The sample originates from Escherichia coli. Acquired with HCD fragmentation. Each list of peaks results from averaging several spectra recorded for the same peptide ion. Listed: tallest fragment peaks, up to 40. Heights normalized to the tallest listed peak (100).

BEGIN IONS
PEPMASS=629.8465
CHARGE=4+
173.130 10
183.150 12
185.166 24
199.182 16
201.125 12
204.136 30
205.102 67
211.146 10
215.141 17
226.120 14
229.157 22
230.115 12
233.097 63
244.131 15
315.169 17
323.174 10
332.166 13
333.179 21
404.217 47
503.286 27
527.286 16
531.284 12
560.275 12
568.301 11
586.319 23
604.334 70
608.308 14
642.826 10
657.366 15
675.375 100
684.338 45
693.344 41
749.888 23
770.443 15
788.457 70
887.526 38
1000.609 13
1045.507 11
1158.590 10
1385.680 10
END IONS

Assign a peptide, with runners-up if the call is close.
TMVDDLKNQLGSTIIVLATVAEGK
Confidence: near certain

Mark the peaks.
675.38 is y7 | 604.33 is y6 | 788.46 is y8 | 205.10 is a2 | 233.10 is b2 | 404.22 is y4 | 693.34 is b13-H2O²⁺ | 887.53 is y9 | 204.14 is y2 | 503.29 is y5 | 586.32 is y6-H2O | 749.89 is b14-H2O²⁺ | 333.18 is y3 | 315.17 is y3-H2O | 215.14 is internal TI | 770.44 is y8-H2O | 657.37 is y7-H2O | 608.31 is b11²⁺ | 332.17 is b3 | 1000.61 is y10 | 201.13 is internal TV | 1045.51 is b9 | 642.83 is b12-H2O²⁺ | 173.13 is internal TV-CO | 1158.59 is b10 | 1385.68 is b13-H2O

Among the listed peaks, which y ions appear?
y2, y3, y4, y5, y6, y7, y8, y9 and y10.

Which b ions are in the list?
b2, b3, b9, b10 and b11.

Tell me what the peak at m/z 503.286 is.
The peak at m/z 503.286 is y5: the last 5 residues (VAEGK), charge 1+.